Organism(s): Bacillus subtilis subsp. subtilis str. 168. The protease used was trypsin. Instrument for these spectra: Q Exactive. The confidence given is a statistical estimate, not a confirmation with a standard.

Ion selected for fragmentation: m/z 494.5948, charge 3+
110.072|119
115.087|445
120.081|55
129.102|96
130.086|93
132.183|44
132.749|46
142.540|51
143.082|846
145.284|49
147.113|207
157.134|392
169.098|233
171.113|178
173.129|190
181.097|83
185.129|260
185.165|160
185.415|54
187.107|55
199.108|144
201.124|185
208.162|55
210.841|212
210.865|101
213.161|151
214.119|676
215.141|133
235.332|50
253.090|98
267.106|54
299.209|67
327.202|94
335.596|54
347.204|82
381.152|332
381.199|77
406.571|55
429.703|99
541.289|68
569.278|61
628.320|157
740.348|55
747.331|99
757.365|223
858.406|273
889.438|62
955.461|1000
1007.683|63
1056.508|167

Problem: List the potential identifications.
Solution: AAAIVTPTESGHTAR - 99%

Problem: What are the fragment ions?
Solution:
110.072,imm(H)
115.087,a2
143.082,b2
157.134,internal AI-CO
171.113,internal TP-CO
173.129,internal VT-CO
181.097,internal TP-H2O
185.129,internal AI
185.165,internal IV-CO
199.108,internal TP
201.124,internal VT
213.161,internal IV
214.119,b3
299.209,a4
327.202,b4
347.204,y3
429.703,y8 2+
541.289,y5
569.278,y11-H2O 2+
628.320,y6
757.365,y7
858.406,y8
955.461,y9
1056.508,y10

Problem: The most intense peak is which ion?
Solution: The ion observed at m/z 955.461 is y9. It represents the last 9 residues (PTESGHTAR), charge 1+.